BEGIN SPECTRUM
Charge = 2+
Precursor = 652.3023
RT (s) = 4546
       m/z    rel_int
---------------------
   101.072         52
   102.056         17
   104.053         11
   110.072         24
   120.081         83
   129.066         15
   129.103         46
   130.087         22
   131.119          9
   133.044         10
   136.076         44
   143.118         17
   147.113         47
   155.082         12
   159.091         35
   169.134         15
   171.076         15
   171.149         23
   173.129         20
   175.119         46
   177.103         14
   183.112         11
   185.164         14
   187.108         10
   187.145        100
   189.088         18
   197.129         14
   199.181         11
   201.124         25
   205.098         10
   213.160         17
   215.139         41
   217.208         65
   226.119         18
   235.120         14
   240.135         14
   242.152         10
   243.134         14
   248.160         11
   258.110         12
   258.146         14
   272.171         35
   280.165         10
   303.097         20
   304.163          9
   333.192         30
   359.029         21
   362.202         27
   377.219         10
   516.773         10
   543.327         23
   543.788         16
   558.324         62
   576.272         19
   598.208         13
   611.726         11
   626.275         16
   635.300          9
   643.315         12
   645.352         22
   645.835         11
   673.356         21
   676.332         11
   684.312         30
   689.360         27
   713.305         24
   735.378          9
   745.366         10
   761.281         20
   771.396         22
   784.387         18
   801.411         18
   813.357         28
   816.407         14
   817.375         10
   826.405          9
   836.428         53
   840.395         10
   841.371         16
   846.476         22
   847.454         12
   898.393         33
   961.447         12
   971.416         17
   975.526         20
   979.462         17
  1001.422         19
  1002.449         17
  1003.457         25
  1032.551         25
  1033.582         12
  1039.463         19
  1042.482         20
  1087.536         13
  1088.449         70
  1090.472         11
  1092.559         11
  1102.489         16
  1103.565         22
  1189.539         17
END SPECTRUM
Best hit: SEDEHYPLWK (likely); alternatively LSGFGQSGSFC(+57.02)R picked at isotope +1 (long shot)
Observed mass: 1302.590 Da
Ion assignments for the first candidate:
  102.056 imm(E)
  110.072 imm(H)
  129.103 y1-H2O
  130.087 y1-NH3
  136.076 imm(Y)
  147.113 y1
  159.091 imm(W)
  189.088 a2
  333.192 y2
  543.327 y4
  598.208 b5
  689.360 y5-NH3
  761.281 b6
  971.416 b8
  1087.536 y8

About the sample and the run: The sample originates from Homo sapiens. The sample: material: brain tissue; clinical group: idiopathic Parkinson's disease. Digestion: trypsin. Instrument = Q Exactive HF; fragmentation = HCD.